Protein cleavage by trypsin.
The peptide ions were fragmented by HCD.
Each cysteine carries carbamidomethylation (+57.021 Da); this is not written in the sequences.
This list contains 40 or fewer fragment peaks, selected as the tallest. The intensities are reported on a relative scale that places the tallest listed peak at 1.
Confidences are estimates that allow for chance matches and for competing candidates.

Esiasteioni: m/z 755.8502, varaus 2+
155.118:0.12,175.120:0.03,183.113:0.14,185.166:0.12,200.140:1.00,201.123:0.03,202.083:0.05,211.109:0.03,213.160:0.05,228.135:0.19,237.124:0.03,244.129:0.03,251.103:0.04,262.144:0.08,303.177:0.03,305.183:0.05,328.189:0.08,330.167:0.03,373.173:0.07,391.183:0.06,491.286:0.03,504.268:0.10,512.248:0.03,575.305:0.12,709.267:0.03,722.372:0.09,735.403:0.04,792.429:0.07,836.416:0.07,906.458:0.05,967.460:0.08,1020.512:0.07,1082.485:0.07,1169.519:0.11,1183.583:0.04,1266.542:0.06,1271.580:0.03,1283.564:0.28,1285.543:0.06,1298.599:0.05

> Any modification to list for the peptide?
None to report.

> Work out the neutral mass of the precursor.
1509.686 Da, the result of (m/z minus 1.00728) times 2.

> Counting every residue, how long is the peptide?
It contains 13 residues.

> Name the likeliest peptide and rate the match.
- NINSDMNFALEDK (confidence 99%)

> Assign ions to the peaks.
262.144 = y2; 391.183 = y3; 504.268 = y4; 575.305 = y5; 722.372 = y6; 836.416 = y7; 967.460 = y8; 1082.485 = y9; 1169.519 = y10; 1283.564 = y11; 228.135 = b2; 244.129 = y2-H2O; 373.173 = y3-H2O; 1266.542 = y11-NH3; 211.109 = b2-NH3; 200.140 = a2; 202.083 = internal NS

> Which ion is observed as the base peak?
Identity of m/z 200.140: a2 - the first 2 residues (NI), charge 1+, minus CO.

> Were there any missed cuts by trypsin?
Count: 0.

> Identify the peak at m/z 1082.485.
m/z 1082.485 is labelled y9, which refers to the last 9 residues (DMNFALEDK), charge 1+.

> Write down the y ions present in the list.
y2, y3, y4, y5, y6, y7, y8, y9, y10 and y11.